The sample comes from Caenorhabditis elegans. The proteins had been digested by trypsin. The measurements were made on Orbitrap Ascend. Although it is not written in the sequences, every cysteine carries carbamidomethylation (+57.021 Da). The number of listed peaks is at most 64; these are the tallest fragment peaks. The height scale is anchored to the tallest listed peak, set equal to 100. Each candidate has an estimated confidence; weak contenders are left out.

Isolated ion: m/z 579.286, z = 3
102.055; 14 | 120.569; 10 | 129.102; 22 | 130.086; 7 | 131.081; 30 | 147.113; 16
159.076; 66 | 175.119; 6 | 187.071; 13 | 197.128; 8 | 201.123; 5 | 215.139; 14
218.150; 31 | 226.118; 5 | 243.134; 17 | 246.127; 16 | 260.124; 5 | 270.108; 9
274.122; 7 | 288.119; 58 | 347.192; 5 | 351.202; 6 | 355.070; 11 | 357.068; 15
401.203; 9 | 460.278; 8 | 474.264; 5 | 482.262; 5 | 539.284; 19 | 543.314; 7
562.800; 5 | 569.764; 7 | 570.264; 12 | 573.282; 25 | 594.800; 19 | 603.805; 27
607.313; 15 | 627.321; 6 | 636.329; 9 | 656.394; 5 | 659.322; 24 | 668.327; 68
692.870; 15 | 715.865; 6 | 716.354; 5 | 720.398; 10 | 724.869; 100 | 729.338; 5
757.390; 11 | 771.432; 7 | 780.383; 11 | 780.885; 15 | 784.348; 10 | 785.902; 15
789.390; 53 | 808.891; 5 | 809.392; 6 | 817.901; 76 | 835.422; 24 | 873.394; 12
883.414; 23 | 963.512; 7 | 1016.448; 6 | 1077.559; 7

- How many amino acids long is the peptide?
  15 residues in total.

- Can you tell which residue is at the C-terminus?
  K = lysine.

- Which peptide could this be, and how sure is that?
  TGELEENKDIM(ox)LEAK
Confidence: 0.99

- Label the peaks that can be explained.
  m/z 147.113: y1
m/z 218.150: y2
m/z 347.192: y3
m/z 460.278: y4
m/z 607.313: y5
m/z 720.398: y6
m/z 835.422: y7
m/z 963.512: y8
m/z 482.262: y8^2
m/z 1077.559: y9
m/z 539.284: y9^2
m/z 603.805: y10^2
m/z 668.327: y11^2
m/z 724.869: y12^2
m/z 789.390: y13^2
m/z 817.901: y14^2
m/z 159.076: b2
m/z 288.119: b3
m/z 401.203: b4
m/z 1016.448: b9
m/z 129.102: y1-H2O
m/z 130.086: y1-NH3
m/z 201.123: y2-NH3
m/z 543.314: y5-CH4SO
m/z 656.394: y6-CH4SO
m/z 594.800: y10-H2O^2
m/z 636.329: y11-CH4SO^2
m/z 659.322: y11-H2O^2
m/z 692.870: y12-CH4SO^2
m/z 715.865: y12-H2O^2
m/z 716.354: y12-NH3^2
m/z 757.390: y13-CH4SO^2
m/z 780.383: y13-H2O^2
m/z 785.902: y14-CH4SO^2
m/z 808.891: y14-H2O^2
m/z 809.392: y14-NH3^2
m/z 270.108: b3-H2O
m/z 883.414: b8-H2O
m/z 131.081: a2
m/z 260.124: a3
m/z 573.282: precursor-H2O^3
m/z 187.071: GE internal
m/z 215.139: EL-CO internal
m/z 243.134: EL internal
m/z 102.055: imm E
m/z 780.885: y13-H2O^2+i

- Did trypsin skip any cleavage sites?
  Missed sites: 1, after K8.